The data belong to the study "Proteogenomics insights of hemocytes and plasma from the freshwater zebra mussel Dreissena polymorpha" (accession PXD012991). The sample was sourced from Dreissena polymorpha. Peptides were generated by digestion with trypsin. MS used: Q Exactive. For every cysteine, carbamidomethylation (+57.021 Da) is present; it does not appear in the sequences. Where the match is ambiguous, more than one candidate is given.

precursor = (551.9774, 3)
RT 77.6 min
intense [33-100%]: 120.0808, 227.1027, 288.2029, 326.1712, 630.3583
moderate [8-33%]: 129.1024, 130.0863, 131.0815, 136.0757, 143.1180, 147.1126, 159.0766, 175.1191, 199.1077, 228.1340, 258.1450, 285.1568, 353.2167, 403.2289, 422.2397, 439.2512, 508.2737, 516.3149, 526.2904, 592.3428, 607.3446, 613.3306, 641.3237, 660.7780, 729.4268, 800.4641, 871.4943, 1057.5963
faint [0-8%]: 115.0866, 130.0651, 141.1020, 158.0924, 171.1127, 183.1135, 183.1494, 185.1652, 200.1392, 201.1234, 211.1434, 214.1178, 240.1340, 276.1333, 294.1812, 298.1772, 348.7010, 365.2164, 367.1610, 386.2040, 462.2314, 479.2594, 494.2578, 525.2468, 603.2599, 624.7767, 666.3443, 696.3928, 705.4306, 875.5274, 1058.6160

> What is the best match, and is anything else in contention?
SAPEVLSVAAVNLDIR
Estimated confidence: 0.99

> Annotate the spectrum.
[(131.0815, "a2"), (143.1180, "internal VA-CO"), (158.0924, "y1-NH3"), (159.0766, "b2"), (171.1127, "internal VA"), (175.1191, "y1"), (183.1135, "internal LS-H2O"), (199.1077, "internal PE-CO"), (201.1234, "internal LS"), (214.1178, "internal VN"), (227.1027, "internal PE"), (228.1340, "a3"), (240.1340, "internal SVA-H2O"), (258.1450, "internal SVA"), (285.1568, "internal AVN"), (288.2029, "y2"), (326.1712, "internal PEV"), (365.2164, "y6++"), (367.1610, "b4-H2O"), (386.2040, "y3-NH3"), (403.2289, "y3"), (516.3149, "y4"), (526.2904, "internal PEVLS"), (613.3306, "y5-NH3"), (630.3583, "y5"), (666.3443, "b7-H2O"), (729.4268, "y6"), (800.4641, "y7"), (871.4943, "y8"), (1057.5963, "y10")]

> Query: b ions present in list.
b2.